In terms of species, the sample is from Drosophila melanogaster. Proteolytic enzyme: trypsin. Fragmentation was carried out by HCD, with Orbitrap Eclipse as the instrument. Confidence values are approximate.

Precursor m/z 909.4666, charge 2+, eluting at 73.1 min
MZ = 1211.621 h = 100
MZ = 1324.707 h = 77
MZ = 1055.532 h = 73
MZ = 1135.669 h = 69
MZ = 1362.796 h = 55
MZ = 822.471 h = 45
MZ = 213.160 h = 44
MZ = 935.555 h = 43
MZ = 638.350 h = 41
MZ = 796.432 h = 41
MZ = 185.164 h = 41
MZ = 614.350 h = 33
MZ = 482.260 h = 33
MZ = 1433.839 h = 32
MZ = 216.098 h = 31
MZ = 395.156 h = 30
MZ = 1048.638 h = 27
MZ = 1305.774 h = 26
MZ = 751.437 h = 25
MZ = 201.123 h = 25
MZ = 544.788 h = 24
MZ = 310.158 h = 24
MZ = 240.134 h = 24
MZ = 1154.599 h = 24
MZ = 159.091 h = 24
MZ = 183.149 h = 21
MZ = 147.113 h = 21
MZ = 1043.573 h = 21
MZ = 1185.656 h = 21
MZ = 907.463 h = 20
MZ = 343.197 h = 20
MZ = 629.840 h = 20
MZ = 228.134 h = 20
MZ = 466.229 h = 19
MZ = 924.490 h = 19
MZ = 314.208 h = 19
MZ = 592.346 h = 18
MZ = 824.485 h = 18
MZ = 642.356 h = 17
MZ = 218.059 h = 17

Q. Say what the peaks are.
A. y1 147.11; b4 395.16; y6 592.35; y8 796.43; y9-NH3 907.46; y9 924.49; y10 1055.53; y11 1154.60; y12 1211.62; y13 1324.71

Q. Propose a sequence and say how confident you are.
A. SSYGVLGVMQGFGAAFVK
ID confidence: 99%